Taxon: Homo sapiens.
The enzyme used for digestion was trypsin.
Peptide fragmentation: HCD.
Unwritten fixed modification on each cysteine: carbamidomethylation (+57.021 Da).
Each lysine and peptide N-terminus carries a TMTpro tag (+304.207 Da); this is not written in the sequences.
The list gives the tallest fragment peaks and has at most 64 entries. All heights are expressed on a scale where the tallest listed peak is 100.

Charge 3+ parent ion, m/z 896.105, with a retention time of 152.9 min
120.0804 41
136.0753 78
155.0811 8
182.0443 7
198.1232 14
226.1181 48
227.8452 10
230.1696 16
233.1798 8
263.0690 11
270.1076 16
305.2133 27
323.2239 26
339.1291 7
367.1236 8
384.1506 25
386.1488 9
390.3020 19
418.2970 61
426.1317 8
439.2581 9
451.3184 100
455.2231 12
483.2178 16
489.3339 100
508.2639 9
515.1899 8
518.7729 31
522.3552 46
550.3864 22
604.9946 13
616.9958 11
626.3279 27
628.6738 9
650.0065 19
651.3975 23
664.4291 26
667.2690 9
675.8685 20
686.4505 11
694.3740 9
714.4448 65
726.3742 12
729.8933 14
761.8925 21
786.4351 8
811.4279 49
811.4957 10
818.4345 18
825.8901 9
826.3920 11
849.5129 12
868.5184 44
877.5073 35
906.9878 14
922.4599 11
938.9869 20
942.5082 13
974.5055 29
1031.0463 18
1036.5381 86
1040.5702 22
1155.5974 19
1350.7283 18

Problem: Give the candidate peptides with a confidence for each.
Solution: IAPQYYDM(+15.99)SNFPQCEAK
Reliability: 0.99
Close rivals: -

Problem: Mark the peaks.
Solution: 120.0804 = imm F, 136.0753 = imm Y, 198.1232 = internal PQ-CO, 226.1181 = internal PQ, 263.0690 = internal DM(+15.99), 305.2133 = cleaved tag, 386.1488 = internal PQC, 390.3020 = a1, 418.2970 = b1, 426.1317 = internal YDM(+15.99), 451.3184 = y1, 489.3339 = b2, 515.1899 = internal PQCE, 518.7729 = y6^2, 522.3552 = y2, 651.3975 = y3, 667.2690 = internal PQYYD, 686.4505 = a4, 714.4448 = b4, 811.4279 = y4, 849.5129 = a5, 877.5073 = b5, 922.4599 = y5-NH3, 1036.5381 = y6, 1040.5702 = b6, 1155.5974 = b7

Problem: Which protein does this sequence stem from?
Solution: ATP-dependent RNA helicase DHX15 (DHX15, O43143), residues 761 to 777.

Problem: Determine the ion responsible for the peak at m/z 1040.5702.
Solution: The signal at m/z 1040.5702 corresponds to b6, namely the first 6 residues (IAPQYY), charge 1+.

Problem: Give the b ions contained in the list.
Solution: b1, b2, b4, b5, b6 and b7.